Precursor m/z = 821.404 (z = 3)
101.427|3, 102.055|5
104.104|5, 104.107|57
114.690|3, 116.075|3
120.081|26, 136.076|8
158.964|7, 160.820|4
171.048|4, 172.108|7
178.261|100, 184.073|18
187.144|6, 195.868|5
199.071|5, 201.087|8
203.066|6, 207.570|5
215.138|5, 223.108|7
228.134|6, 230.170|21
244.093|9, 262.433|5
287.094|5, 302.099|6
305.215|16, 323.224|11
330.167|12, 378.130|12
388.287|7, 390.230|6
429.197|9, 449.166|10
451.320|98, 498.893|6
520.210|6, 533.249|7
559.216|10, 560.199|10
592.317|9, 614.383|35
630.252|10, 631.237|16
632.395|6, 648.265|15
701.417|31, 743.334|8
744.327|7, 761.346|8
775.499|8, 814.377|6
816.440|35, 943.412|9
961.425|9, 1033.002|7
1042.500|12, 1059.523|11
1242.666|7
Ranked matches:
  QAFDDAIAELDTLNEDSYK[+304.2071] (good)
Modified residues: a TMTpro tag on K19; Formula: C101[13C]7H165N23[15N]2O40; Theoretical neutral mass: 2461.1821 Da; Explained intensity: 59%; Cleavages seen: 8 of 18; Organism: Mus musculus; Observed mass: 2461.190 Da
Fragment annotation: 451.320 y1; 614.383 y2; 816.440 y4; 701.417 y3; 120.081 imm F; 631.237 b6-NH3; 305.215 whole tag; 648.265 b6; 330.167 internal LDT; 1042.500 y6-NH3; 378.130 internal FDD; 1059.523 y6; 559.216 b5-H2O; 630.252 b6-H2O; 449.166 internal AFDD; 560.199 b5-NH3; 429.197 internal AELD; 961.425 b9; 943.412 b9-H2O; 244.093 internal NE; 743.334 b7-H2O; 201.087 internal AE; 761.346 b7; 136.076 imm Y; 172.108 a2; 744.327 b7-NH3; 187.144 internal TL-CO; 814.377 b8-H2O; 203.066 internal DS; 302.099 internal DDA; 228.134 internal LN; 102.055 imm E; 215.138 internal TL

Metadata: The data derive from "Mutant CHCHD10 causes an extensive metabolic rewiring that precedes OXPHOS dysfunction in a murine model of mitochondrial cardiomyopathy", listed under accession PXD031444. Biological source: Mus musculus. Sample conditions: material: heart. The protein sample was treated with trypsin for digestion. The fragmentation method was HCD, and the measurements were made on Orbitrap Fusion Lumos.